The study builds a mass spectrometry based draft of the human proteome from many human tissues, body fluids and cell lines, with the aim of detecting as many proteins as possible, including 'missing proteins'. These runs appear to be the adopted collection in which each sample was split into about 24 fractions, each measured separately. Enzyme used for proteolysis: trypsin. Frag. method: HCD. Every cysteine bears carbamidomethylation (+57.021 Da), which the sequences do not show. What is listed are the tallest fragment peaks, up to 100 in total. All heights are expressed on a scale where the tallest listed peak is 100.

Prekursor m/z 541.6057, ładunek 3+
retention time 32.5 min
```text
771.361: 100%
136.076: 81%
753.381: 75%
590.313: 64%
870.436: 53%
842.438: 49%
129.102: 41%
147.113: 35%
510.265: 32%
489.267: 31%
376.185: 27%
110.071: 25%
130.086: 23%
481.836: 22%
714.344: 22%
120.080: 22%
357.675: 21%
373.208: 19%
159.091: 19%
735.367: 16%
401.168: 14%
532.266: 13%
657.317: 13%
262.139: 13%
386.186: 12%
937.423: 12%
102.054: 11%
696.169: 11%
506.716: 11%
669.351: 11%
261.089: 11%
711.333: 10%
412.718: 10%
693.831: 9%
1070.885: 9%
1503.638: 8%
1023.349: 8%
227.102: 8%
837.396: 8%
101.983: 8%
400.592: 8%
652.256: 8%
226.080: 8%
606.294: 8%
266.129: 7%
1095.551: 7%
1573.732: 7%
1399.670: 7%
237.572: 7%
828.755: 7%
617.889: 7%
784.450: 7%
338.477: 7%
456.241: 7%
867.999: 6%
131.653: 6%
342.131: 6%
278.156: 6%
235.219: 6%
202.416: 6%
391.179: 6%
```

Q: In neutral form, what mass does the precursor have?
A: A neutral mass of 1621.795 Da follows from (m/z − 1.00728) × 3.

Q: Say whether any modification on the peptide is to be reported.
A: Yes, specifically acetylation on the N-terminus.

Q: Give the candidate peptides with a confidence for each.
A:
  (+42.01)-LRTEGDGVYTLNDK: 99%

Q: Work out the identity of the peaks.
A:
102.054 immonium E
129.102 y1-H2O
130.086 y1-NH3
136.076 immonium Y
147.113 y1
262.139 y2
357.675 b6(2+)
376.185 y3
386.186 b7(2+)
489.267 y4
532.266 y10-H2O(2+)
590.313 y5
714.344 b6
735.367 y6-H2O
753.381 y6
771.361 b7
842.438 a8
870.436 b8

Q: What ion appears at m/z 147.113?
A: Ion y1 is the peak at m/z 147.113: the last residue (K), charge 1+.

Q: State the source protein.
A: Haptoglobin (HP, P00738), residues 58 to 71; it is shared, with other genes numbering 1.

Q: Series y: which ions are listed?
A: y1, y2, y3, y4, y5 and y6.